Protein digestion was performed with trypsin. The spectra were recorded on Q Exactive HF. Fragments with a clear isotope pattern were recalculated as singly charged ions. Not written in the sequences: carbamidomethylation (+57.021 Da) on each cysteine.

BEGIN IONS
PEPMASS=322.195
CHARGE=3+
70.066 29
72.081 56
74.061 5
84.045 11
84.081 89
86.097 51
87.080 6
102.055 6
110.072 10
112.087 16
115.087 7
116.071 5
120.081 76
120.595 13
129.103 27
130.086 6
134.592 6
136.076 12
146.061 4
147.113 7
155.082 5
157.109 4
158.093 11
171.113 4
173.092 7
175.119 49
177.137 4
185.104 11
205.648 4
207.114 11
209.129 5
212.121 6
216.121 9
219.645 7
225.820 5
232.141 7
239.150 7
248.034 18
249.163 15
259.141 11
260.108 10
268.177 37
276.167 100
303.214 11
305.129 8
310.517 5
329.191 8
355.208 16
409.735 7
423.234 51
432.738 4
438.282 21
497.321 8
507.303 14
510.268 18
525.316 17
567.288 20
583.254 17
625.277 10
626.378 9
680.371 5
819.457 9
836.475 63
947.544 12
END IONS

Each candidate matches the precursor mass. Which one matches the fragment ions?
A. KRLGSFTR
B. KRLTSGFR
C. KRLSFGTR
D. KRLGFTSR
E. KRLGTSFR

(A)

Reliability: near certain, 99%
Annotated peaks: y1 = 175.119; y2 = 276.167; y3 = 423.234; y3++ = 212.121; y4 = 510.268; y5 = 567.288; y6 = 680.371; y7 = 836.475; y1-H2O = 157.109; y1-NH3 = 158.093; y2-NH3 = 259.141; y7-H2O++ = 409.735; b2-NH3 = 268.177; b2-NH3++ = 134.592; b4-NH3 = 438.282; b4-NH3++ = 219.645; b5-NH3 = 525.316; internal LG = 171.113; immonium T = 74.061; immonium K-NH3 = 84.081; immonium L/I = 86.097; immonium R-NH3 = 112.087; immonium F = 120.081